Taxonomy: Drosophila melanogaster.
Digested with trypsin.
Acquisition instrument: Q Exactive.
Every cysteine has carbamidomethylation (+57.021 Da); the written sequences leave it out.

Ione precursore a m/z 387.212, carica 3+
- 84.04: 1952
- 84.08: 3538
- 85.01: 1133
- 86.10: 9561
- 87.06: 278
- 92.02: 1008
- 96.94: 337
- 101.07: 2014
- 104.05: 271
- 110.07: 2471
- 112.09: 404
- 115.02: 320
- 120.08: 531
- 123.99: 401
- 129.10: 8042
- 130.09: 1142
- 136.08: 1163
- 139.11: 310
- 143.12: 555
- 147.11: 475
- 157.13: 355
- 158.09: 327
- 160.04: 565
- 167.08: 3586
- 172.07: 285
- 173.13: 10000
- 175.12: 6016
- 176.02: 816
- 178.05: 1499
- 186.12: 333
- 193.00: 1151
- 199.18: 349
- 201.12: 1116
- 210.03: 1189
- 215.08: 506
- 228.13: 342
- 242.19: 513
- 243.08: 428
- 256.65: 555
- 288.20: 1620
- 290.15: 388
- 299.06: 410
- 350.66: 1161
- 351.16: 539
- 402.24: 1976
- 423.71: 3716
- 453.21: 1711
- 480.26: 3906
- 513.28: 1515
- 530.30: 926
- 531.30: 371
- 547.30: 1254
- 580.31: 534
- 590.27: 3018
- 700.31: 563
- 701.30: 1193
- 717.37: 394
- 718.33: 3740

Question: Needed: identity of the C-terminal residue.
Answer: Arginine, written R.

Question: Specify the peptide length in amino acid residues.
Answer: Length: 9 residues.

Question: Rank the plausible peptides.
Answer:
#1 SLIKQHYDR (near certain, 99%)

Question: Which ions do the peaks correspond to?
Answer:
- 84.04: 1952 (Imm-Q-NH3)
- 84.08: 3538 (Imm-K-NH3)
- 85.01: 1133 (?)
- 86.10: 9561 (Imm-L/I)
- 87.06: 278 (?)
- 92.02: 1008 (?)
- 96.94: 337 (?)
- 101.07: 2014 (Imm-Q)
- 104.05: 271 (?)
- 110.07: 2471 (Imm-H)
- 112.09: 404 (Imm-R-NH3)
- 115.02: 320 (?)
- 120.08: 531 (?)
- 123.99: 401 (?)
- 129.10: 8042 (?)
- 130.09: 1142 (?)
- 136.08: 1163 (Imm-Y)
- 139.11: 310 (?)
- 143.12: 555 (?)
- 147.11: 475 (?)
- 157.13: 355 (?)
- 158.09: 327 (y1-NH3)
- 160.04: 565 (?)
- 167.08: 3586 (?)
- 172.07: 285 (?)
- 173.13: 10000 (a2)
- 175.12: 6016 (y1)
- 176.02: 816 (?)
- 178.05: 1499 (?)
- 186.12: 333 (?)
- 193.00: 1151 (?)
- 199.18: 349 (?)
- 201.12: 1116 (b2)
- 210.03: 1189 (?)
- 215.08: 506 (?)
- 228.13: 342 (?)
- 242.19: 513 (int IK)
- 243.08: 428 (?)
- 256.65: 555 (?)
- 288.20: 1620 (?)
- 290.15: 388 (y2)
- 299.06: 410 (?)
- 350.66: 1161 (y5-H2O++)
- 351.16: 539 (y5-NH3++)
- 402.24: 1976 (?)
- 423.71: 3716 (y6++)
- 453.21: 1711 (y3)
- 480.26: 3906 (y7++)
- 513.28: 1515 (?)
- 530.30: 926 (?)
- 531.30: 371 (?)
- 547.30: 1254 (?)
- 580.31: 534 (?)
- 590.27: 3018 (y4)
- 700.31: 563 (y5-H2O)
- 701.30: 1193 (y5-NH3)
- 717.37: 394 (?)
- 718.33: 3740 (y5)